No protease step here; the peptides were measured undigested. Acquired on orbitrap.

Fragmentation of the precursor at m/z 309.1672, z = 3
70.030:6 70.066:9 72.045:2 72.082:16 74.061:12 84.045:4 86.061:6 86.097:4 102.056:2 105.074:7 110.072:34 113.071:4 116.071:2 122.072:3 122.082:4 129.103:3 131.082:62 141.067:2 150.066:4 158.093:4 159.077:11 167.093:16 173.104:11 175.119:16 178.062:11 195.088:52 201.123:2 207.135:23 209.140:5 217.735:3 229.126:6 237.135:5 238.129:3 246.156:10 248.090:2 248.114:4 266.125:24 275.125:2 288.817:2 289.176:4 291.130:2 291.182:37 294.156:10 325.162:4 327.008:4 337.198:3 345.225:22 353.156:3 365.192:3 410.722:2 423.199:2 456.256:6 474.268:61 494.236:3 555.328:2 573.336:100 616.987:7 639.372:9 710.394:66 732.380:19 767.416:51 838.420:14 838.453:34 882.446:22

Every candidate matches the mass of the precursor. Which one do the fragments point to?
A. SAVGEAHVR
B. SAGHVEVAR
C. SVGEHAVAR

B, which is SAGHVEVAR.

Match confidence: near certain
Peak identities:
ion	m/z
imm. V	72.082
imm. E-H2O	84.045
imm. E	102.056
imm. H	110.072
a2	131.082
b2-H2O	141.067
y1-NH3	158.093
b2	159.077
int GH-CO	167.093
y1	175.119
int GH	195.088
int HV-CO	209.140
int HV	237.135
y2	246.156
int AGH	266.125
int GHV	294.156
a4	325.162
y3	345.225
b4	353.156
int AGHV	365.192
y8-H2O++	410.722
int GHVE	423.199
y4-H2O	456.256
y4	474.268
y5-H2O	555.328
y5	573.336
y6	710.394
y7	767.416
y8	838.453